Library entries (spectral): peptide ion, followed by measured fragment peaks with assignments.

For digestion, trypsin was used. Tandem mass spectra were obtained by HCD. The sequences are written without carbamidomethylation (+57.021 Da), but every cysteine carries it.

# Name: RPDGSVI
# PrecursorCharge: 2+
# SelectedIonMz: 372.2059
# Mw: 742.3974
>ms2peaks
55.055(515)
60.107(904)
69.070(350)
70.066(676) "imm. P"
72.081(6562) "imm. V"
73.047(3374)
74.047(386)
84.081(723)
86.097(10000) "imm. L/I"
91.058(2305)
97.258(378)
111.044(415)
129.054(894)
129.102(1309)
132.102(6230) "y(1)"
147.065(366)
147.113(391)
168.065(397)
175.118(396)
251.983(755)
254.160(409) "b(2)"
267.134(526)
281.813(392)
285.009(1877)
286.009(2477)
287.006(1038)
348.818(433)
355.069(695)
356.070(2739)
357.068(837)
369.187(617) "b(3)"
426.206(393) "b(4)"
446.271(685)
447.275(975)
485.246(530) "a(5)"
495.229(1324) "b(5)-H2O"
513.241(3137) "b(5)"
567.288(401)
584.314(4041) "a(6)"
612.310(1566) "b(6)"
//
Probability: 95%